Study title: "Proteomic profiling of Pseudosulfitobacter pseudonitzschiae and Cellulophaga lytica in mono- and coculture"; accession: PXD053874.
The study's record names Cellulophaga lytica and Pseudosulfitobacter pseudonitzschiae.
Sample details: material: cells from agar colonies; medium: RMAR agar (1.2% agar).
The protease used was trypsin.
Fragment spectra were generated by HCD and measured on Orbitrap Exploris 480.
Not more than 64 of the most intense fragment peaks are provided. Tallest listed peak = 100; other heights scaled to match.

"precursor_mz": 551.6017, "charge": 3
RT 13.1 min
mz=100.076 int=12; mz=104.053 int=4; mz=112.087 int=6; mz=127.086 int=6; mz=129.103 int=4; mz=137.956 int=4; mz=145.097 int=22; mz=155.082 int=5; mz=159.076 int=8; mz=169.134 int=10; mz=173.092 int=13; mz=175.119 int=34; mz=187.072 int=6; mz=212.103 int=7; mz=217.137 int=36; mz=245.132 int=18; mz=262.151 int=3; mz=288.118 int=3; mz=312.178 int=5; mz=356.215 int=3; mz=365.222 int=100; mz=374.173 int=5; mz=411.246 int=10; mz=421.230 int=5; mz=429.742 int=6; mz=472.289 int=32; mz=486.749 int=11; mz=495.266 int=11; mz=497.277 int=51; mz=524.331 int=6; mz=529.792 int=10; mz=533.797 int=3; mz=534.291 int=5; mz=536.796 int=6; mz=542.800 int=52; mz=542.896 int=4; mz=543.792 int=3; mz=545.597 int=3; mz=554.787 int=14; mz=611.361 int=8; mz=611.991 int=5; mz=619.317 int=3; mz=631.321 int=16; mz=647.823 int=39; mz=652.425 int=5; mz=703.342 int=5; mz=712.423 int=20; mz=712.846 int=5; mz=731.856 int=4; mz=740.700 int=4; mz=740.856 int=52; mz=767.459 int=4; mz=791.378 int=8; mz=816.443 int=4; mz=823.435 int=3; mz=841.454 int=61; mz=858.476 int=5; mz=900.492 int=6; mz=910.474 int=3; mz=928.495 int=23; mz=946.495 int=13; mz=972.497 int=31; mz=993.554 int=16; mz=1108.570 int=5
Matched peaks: 112.087 imm R-NH3, 145.097 a2, 155.082 b2-H2O, 173.092 b2, 175.119 y1, 212.103 b3-H2O, 288.118 int. TGE, 312.178 y2, 411.246 y3, 497.277 y8^2, 524.331 y4, 545.597 precursor-H2O^3, 554.787 y9^2, 619.317 y10^2, 647.823 y11^2, 652.425 y5, 703.342 y12-H2O^2, 731.856 y13-H2O^2, 740.856 y13^2, 767.459 y6, 791.378 y14^2, 993.554 y8, 1108.570 y9
Candidate peptides:
1. ATGEGEDPEDKIVHR | secure
Calculated monoisotopic mass: 1651.7802 Da
Matched intensity: 36%
Source protein: PhnA protein (Celly_2646, F0R9W8)
Protein's organism: Cellulophaga lytica
Measured neutral mass: 1651.783 Da
Residues the ladder does not order: G3-E4, P8-E9